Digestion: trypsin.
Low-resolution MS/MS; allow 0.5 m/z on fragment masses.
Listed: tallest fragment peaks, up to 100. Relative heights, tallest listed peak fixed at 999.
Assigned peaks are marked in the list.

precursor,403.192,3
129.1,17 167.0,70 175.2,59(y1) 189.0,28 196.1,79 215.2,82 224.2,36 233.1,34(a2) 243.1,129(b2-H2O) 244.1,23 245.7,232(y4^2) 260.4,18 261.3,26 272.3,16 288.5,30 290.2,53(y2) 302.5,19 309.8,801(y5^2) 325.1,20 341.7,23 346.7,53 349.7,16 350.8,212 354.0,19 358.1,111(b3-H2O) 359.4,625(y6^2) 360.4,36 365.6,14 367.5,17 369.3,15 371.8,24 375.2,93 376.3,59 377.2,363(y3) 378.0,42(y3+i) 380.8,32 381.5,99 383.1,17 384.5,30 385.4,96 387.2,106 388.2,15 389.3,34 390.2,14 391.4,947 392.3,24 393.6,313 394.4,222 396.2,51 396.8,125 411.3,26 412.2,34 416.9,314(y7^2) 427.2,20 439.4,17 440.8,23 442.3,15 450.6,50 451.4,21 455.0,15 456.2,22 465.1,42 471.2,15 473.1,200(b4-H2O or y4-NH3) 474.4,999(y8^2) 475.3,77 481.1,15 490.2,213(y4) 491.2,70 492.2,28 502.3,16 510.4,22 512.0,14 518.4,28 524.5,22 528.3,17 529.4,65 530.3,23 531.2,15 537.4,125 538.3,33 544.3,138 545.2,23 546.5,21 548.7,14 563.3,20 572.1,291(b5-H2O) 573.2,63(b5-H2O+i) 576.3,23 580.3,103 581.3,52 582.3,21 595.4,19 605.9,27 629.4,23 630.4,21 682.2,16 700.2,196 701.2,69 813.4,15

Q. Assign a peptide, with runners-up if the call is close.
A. EMDDVKLSDR (very strong)

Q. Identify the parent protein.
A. Succinate dehydrogenase [ubiquinone] flavoprotein subunit, mitochondrial (CGI_10022522, K1R115), residues 677 to 686 (not unique: other genes encoding it, 3).

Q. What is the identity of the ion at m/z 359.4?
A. The peak at m/z 359.4 is y6^2: the last 6 residues (VKLSDR), charge 2+.

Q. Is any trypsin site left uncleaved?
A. The missed-cleavage count is 1, with no cut after K6.

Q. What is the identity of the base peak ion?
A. m/z 474.4 is labelled y8^2, which refers to the last 8 residues (DDVKLSDR), charge 2+.